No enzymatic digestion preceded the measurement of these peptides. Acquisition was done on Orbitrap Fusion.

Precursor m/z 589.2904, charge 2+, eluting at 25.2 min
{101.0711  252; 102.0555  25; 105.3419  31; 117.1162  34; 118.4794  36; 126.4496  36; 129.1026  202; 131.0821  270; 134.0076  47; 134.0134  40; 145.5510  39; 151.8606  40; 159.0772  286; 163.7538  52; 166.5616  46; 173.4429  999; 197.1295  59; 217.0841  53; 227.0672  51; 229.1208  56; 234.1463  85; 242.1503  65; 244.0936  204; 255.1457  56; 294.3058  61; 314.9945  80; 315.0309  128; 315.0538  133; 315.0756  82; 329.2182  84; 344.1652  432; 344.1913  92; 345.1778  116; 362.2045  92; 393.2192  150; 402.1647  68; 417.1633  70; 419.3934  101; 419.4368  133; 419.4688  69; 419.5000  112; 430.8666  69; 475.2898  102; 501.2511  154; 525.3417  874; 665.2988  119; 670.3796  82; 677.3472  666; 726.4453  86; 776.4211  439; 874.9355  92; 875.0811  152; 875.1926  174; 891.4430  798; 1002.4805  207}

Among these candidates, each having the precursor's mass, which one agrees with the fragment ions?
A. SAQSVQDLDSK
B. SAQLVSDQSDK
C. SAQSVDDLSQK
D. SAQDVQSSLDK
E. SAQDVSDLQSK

(E)
The number of matched b and y ions is 3 for A, 2 for B, 4 for C, 5 for D and 8 for E.

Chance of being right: 0.99
Peak labels: imm(Q) 101.0711, y1-H2O 129.1026, a2 131.0821, b2 159.0772, y2 234.1463, y3-H2O 344.1913, y3-NH3 345.1778, y3 362.2045, b4 402.1647, internal DVSD 417.1633, y4 475.2898, y9-H2O 2+ 501.2511, y6 677.3472, y7 776.4211, y8 891.4430, y9-NH3 1002.4805